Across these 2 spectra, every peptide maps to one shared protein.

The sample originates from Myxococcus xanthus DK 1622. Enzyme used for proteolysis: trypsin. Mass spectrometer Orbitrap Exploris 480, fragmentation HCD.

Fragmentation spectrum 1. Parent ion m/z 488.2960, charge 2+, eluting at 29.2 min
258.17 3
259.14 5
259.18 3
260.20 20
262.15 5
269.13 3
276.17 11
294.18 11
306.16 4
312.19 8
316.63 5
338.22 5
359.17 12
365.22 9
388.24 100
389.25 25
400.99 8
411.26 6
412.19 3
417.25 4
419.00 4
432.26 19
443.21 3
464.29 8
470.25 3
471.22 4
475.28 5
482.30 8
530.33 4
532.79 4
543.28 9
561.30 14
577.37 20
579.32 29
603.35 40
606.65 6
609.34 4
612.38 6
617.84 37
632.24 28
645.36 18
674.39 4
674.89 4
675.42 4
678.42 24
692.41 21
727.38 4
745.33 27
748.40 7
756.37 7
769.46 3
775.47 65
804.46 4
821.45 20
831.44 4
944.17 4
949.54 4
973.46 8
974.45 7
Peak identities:
294.18 → y2
365.22 → y3
464.29 → y4
577.37 → y5
678.42 → y6
775.47 → y7
388.24 → y7++
312.19 → internal IPT
411.26 → internal PTLV
482.30 → internal PTLVA
Assignment: SIPTLVAFK
Confidence in the match: near certain, 99%
Likely co-fragmented peptide: LIIGDKEIFGISR, charge 3, m/z 487.62; its peaks: y2 262.15, y4 432.26, y5 579.32, y6 692.41, y7 821.45, y8 949.54

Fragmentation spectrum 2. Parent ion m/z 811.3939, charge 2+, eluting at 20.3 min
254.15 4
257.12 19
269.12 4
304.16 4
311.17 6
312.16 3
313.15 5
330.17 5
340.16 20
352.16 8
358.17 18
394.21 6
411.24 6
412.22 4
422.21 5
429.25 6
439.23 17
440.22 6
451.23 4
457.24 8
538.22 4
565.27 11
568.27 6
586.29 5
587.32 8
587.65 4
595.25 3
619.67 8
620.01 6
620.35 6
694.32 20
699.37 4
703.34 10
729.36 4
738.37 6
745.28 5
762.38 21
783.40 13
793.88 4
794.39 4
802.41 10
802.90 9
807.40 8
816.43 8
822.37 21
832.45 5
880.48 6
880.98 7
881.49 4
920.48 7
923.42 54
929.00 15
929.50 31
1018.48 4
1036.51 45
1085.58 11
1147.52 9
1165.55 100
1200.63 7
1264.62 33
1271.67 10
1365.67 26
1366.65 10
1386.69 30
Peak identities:
304.16 → y2
451.23 → y3
565.27 → y4
694.32 → y5
822.37 → y6
923.42 → y7
1036.51 → y8
1165.55 → y9
1264.62 → y10
1365.67 → y11
257.12 → b3
358.17 → b4
457.24 → b5
586.29 → b6
699.37 → b7
738.37 → y12-H2O++
340.16 → b4-H2O
439.23 → b5-H2O
568.27 → b6-H2O
429.25 → a5
330.17 → internal TVE
Assignment: AGQTVELTQENFER
Confidence in the match: near certain, 99%

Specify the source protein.
Thioredoxin (MXAN_2256, Q1DA46).

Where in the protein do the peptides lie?
AGQTVELTQENFER (2-15), SIPTLVAFK (73-81).

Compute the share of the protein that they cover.
In residues: 23 of 765, or 3%.